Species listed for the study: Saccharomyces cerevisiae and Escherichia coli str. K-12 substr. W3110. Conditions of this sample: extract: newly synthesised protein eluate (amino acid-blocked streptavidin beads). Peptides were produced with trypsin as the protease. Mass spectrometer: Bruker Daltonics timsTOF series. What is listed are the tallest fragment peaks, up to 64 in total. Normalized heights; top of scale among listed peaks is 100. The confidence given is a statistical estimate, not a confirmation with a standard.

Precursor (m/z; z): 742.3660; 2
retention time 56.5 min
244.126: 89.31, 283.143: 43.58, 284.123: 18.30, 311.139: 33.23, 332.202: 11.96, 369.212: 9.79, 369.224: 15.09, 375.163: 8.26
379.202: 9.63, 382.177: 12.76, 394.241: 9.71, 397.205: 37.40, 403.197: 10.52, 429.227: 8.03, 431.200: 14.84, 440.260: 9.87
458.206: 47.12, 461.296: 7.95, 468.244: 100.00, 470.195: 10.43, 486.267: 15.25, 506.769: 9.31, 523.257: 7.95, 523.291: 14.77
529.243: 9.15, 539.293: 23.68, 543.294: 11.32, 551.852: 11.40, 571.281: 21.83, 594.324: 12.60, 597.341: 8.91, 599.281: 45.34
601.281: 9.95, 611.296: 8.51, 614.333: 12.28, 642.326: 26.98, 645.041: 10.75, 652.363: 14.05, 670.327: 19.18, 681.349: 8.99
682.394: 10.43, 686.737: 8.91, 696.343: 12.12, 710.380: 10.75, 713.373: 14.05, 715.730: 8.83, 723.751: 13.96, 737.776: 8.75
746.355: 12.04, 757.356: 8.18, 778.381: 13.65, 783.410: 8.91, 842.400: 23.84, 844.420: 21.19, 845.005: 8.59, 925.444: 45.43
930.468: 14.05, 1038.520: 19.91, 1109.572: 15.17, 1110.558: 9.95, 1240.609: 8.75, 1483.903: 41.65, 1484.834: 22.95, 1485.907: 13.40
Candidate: FYFIAPDALAMPQ
Assignment confidence: 0.99
Molecular formula: C72H102N14O18S | Calculated monoisotopic mass: 1482.7217 Da | Mass error: -2.9 ppm | Intensity explained: 51% | Bond coverage: 8 of 12 | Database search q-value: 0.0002 | Protein match: Aspartate carbamoyltransferase catalytic subunit (pyrB, P0A788) | Location: 185-197 | Organism: Escherichia coli | Measured neutral mass: 1482.717 Da | Cleavage: one end was not made by the enzyme | Order taken from the database: F1-Y2, P6-A8, P12-Q13
Annotated peaks: y2 at 244.126, y3 at 375.163, y8 at 842.400, b2 at 311.139, b3 at 458.206, b4 at 571.281, b5 at 642.326, b8 at 925.444, b9 at 1038.520, b10 at 1109.572, b11 at 1240.609, a2 at 283.143, a4 at 543.294, a5 at 614.333, APD internal at 284.123, IAPD internal at 397.205, PDALA internal at 468.244, PDALAM internal at 599.281